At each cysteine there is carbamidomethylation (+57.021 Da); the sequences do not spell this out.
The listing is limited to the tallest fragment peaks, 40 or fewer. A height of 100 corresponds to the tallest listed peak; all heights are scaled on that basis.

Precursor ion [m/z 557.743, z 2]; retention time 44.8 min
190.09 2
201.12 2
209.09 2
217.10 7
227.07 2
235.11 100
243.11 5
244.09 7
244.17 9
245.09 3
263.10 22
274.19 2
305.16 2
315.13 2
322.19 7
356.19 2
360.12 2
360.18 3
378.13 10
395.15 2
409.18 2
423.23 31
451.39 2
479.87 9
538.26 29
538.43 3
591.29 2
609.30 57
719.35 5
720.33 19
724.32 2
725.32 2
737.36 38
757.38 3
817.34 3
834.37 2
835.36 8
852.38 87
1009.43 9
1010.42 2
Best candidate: DFDQADTFR (99%)
Chemical formula: C48H67N13O18 | Taxon: Homo sapiens | Precursor neutral mass: 1113.471 Da | Order not shown by the fragments: D1-F2, F8-R9
Fragment ions: 235.11 [a2]; 244.09 [internal DQ]; 245.09 [b2-H2O]; 263.10 [b2]; 305.16 [y2-NH3]; 315.13 [internal DQA]; 322.19 [y2]; 360.12 [b3-H2O]; 360.18 [y6-H2O^2]; 378.13 [b3]; 423.23 [y3]; 538.26 [y4]; 591.29 [y5-H2O]; 609.30 [y5]; 719.35 [y6-H2O]; 720.33 [y6-NH3]; 737.36 [y6]; 834.37 [y7-H2O]; 835.36 [y7-NH3]; 852.38 [y7]

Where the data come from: In terms of species, the sample is from Homo sapiens. Sample conditions: material: exosomes (extracellular vesicles) from AML blasts; clinical group: acute myeloid leukemia; method: LC-MS/MS, Q Exactive. Digestion enzyme: trypsin. Fragmentation method: HCD.